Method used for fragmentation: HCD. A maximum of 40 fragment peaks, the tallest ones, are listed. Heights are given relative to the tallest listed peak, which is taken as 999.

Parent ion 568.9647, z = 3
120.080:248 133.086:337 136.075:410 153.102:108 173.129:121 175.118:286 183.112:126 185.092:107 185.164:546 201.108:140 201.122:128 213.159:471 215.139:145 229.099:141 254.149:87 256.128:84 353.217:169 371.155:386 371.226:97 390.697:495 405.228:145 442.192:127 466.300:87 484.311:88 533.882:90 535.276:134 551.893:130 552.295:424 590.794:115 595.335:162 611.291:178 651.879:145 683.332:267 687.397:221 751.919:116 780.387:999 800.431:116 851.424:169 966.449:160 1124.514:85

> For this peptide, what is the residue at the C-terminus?
V, that is, valine.

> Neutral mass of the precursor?
Applying (m/z − 1.00728) × 3 yields 1703.872 Da.

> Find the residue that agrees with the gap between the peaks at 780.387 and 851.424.
A difference of 71.037 is observed; it matches alanine (A), residue mass 71.037.

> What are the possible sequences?
VIISAPSADAPMFVMGV
Assignment confidence: fairly high
Other possibilities: none

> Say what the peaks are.
780.387	y7
185.164	a2
213.159	b2
552.295	y5
683.332	y6
120.080	F immonium
851.424	y8
966.449	y9
405.228	y4
185.092	int(PS)
484.311	b5
466.300	b5-H2O
1124.514	y11

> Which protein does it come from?
Glyceraldehyde-3-phosphate dehydrogenase (GAPDH, P04406), residues 119 to 135.

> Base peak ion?
Assignment for m/z 780.387: y7, i.e. the last 7 residues (PMFVMGV), charge 1+.